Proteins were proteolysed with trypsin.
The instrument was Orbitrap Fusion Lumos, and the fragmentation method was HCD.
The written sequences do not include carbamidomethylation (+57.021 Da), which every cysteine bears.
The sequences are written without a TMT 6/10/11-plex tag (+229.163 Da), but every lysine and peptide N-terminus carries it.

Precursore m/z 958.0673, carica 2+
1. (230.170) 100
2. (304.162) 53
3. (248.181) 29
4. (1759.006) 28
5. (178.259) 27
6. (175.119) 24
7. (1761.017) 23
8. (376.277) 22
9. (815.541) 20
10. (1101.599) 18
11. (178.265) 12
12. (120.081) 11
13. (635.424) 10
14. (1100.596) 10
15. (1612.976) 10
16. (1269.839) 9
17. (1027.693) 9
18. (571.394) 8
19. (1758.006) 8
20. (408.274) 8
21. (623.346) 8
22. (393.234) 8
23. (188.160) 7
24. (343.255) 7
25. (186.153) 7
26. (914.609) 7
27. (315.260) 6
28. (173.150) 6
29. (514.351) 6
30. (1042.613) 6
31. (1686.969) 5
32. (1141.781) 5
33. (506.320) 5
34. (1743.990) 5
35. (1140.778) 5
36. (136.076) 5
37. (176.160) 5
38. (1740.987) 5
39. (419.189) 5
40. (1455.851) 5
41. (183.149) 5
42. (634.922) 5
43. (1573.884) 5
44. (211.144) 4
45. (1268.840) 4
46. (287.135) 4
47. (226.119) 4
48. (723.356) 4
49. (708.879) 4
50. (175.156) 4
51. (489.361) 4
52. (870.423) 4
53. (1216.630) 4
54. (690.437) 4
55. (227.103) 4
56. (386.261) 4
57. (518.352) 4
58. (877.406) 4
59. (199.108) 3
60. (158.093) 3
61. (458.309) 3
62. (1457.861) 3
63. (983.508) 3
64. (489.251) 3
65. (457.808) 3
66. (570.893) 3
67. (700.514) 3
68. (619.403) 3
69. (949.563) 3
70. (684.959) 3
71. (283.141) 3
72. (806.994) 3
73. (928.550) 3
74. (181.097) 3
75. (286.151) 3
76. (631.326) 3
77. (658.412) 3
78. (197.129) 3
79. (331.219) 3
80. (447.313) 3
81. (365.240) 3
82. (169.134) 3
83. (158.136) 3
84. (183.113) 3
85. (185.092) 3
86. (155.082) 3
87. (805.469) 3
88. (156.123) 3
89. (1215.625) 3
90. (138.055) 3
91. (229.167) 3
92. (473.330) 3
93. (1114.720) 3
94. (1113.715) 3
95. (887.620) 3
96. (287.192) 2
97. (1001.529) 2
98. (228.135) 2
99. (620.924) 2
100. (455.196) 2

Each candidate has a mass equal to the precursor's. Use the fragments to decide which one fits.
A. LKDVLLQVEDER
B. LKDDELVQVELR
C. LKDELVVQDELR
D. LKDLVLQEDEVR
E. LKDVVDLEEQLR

Option A: LKDVLLQVEDER. Matched b and y ions: 15 for A, 7 for B, 7 for C, 12 for D and 9 for E.

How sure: 99%
Marked peaks: 158.09 (y1-NH3) | 175.12 (y1) | 230.17 (whole tag) | 286.15 (y2-H2O) | 287.14 (y2-NH3) | 304.16 (y2) | 315.26 (a1) | 343.26 (b1) | 419.19 (y3) | 570.89 (b6(2+)) | 634.92 (b7(2+)) | 700.51 (b2) | 815.54 (b3) | 914.61 (b4) | 949.56 (prec-NH3(2+)) | 1001.53 (y8) | 1027.69 (b5) | 1100.60 (y9) | 1140.78 (b6) | 1141.78 (b6 13C) | 1215.63 (y10) | 1216.63 (y10 13C) | 1268.84 (b7)